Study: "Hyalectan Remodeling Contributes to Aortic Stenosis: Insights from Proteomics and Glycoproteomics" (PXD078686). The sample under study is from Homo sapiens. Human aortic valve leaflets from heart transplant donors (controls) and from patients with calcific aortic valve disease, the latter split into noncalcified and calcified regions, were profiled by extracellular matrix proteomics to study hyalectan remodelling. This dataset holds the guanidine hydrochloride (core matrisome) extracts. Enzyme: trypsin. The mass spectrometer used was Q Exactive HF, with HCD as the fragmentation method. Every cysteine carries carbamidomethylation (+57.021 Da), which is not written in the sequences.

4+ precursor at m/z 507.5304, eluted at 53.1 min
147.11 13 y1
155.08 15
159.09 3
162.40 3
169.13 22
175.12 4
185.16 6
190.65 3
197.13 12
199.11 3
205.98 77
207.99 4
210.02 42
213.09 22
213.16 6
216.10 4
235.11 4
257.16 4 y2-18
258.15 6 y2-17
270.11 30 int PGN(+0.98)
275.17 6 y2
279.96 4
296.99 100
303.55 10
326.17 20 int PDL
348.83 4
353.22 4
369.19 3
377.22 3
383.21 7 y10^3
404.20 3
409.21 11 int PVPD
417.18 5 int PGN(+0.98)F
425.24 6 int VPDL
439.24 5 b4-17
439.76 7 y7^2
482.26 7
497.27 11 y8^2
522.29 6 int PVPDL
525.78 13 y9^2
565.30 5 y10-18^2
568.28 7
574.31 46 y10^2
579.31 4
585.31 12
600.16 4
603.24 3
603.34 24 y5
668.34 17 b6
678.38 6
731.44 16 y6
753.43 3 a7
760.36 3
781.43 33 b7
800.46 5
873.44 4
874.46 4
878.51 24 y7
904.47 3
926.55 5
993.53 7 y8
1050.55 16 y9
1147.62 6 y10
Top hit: MKPVPDLVPGN(+0.98)FKSQLQK
Est. probability: 0.99
Mods: deamidation on N11 | Formula: C92H151N23O26S | Monoisotopic mass: 2026.0921 Da | Matched intensity: 45% | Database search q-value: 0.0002 | From protein: Fibrinogen alpha chain (FGA, P02671) | Location: 226-243 | Taxon: Homo sapiens | Observed mass: 2026.092 Da